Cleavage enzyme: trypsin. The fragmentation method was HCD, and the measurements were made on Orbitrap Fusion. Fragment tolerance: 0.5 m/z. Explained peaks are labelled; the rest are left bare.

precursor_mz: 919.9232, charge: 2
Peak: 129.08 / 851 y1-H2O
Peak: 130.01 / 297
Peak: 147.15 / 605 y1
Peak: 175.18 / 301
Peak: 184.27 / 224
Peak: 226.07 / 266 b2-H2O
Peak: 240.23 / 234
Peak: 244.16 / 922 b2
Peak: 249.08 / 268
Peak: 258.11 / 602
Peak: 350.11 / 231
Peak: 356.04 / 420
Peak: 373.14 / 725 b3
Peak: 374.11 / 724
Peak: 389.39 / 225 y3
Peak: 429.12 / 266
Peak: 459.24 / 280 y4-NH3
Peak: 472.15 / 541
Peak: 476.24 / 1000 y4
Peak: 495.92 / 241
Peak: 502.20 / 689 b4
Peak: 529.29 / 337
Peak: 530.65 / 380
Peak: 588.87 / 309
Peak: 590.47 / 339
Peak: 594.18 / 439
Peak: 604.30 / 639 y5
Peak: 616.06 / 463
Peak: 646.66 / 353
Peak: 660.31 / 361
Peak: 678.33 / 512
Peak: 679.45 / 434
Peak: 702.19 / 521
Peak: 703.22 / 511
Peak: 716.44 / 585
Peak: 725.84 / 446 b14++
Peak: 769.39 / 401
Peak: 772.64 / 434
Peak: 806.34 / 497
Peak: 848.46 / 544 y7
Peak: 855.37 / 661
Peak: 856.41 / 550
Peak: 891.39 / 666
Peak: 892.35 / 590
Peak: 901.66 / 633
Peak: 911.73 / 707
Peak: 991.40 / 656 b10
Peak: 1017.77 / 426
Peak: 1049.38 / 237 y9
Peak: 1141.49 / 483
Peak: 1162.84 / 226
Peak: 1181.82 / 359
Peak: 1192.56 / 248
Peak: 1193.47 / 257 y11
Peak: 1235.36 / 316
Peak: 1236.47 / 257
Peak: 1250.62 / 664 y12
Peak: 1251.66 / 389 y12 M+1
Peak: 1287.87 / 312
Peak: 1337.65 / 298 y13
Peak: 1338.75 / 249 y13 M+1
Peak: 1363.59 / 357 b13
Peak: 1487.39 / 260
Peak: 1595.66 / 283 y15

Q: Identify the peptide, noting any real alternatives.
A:
#1 KDEESGGSSNPFQSLEK: 0.99

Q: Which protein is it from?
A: Coatomer subunit gamma (copg1.L, Q6P7I2), residues 8 to 24; it is shared, with other genes numbering 1.